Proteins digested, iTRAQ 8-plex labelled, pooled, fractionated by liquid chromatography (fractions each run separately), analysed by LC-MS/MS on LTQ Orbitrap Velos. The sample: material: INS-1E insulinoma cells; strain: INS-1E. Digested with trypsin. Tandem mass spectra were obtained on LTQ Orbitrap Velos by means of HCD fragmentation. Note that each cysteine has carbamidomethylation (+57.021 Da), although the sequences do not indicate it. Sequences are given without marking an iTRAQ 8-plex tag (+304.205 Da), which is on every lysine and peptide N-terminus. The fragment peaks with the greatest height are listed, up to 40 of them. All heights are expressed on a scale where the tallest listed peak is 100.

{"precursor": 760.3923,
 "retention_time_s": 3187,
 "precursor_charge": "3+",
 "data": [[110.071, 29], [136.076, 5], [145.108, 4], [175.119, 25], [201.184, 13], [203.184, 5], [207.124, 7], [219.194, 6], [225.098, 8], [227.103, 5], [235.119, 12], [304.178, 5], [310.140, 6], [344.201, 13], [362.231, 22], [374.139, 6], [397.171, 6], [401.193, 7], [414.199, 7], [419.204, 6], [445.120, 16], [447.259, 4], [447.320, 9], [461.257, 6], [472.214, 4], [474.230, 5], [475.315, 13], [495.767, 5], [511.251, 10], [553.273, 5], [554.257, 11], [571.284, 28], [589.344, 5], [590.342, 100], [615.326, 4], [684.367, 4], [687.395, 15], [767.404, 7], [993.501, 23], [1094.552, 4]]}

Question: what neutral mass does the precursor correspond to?
That works out to 2278.155 Da: (m/z − 1.00728) × 3.

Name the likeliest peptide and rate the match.
GIDPPHSLTPEM[Oxidation]IPPSDR, 0.99

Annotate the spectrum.
175.119 (y1); 474.230 (y4); 571.284 (y5); 684.367 (y6); 362.231 (b1); 475.315 (b2); 590.342 (b3); 687.395 (b4); 461.257 (b6(2+)); 553.273 (y5-18); 554.257 (y5-17); 767.404 (y7-64); 472.214 (y8-17(2+)); 993.501 (y9-64); 1094.552 (y10-64); 495.767 (b7-18(2+)); 447.320 (a2); 207.124 (internal PH-28); 225.098 (internal HS); 227.103 (internal PE); 235.119 (internal PH); 310.140 (internal DPP); 374.139 (internal PEM[Oxidation]); 397.171 (internal PPSD); 419.204 (internal PPHS); 110.071 (imm H)

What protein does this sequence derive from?
Epidermal growth factor receptor substrate 15 (Eps15, A7BFV9, Rattus norvegicus), residues 296 to 313.

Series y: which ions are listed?
y1, y4, y5 and y6.

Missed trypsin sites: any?
None present.